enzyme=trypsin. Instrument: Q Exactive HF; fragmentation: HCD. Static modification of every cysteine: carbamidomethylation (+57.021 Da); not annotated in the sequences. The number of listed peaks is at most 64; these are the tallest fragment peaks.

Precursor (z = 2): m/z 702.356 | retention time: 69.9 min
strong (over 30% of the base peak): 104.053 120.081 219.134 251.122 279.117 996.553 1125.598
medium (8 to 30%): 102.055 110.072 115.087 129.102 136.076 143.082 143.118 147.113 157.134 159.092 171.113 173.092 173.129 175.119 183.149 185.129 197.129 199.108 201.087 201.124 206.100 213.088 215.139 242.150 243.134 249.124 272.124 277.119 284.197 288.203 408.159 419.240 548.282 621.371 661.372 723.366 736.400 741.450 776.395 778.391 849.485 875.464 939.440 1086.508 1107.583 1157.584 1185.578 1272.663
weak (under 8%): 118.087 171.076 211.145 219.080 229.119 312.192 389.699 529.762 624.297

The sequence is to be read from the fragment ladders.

Converting the precursor at m/z 702.356 (2+) to neutral mass gives 1402.697 Da.

For the y series, read from the C-terminus and start from water plus a proton (19.018):
y1 118.087: +99.069 = V
y2 219.134: +101.047 = T
y 621.371: +402.237 = a gap (residues unknown)
y 736.400: +115.029 = D
y 849.485: +113.085 = L/I
y 996.553: +147.068 = F
y 1125.598: +129.045 = E
y 1272.663: +147.065 = F
Remaining mass between the last y ion and MH+: 131.04 = M

b ladder from the N-terminus, baseline proton = 1.007:
b2 279.117: +278.110 = a gap (could be D + Y, or F + M, in either order)
b3 408.159: +129.042 = E
b 939.440: +531.281 = a gap (residues unknown)
b 1086.508: +147.068 = F
b 1185.578: +99.070 = V
From the last b ion to the whole peptide (MH+, less water): 200.12 = a gap (could be L/I + S, or T + V, in either order)

Between the cleavages of b 939.440 and y 621.371, by the precursor mass: 156.10 = R

The matching sequence is MFEFLDRFVTV, which has a calculated mass of 1402.696 Da. These steps cannot tell L from I.

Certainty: secure
Assigned peaks: Imm-E at 102.055 | Imm-M at 104.053 | y1+ at 118.087 | Imm-F at 120.081 | y2-H2O+ at 201.124 | y2+ at 219.134 | int. LD at 229.119 | int. FE-CO at 249.124 | a2+ at 251.122 | int. FE at 277.119 | b2+ at 279.117 | b3+ at 408.159 | y5+ at 621.371 | y6+ at 736.400 | y7+ at 849.485 | b7+ at 939.440 | y8+ at 996.553 | b8+ at 1086.508 | y9-H2O+ at 1107.583 | y9+ at 1125.598 | a9+ at 1157.584 | b9+ at 1185.578 | y10+ at 1272.663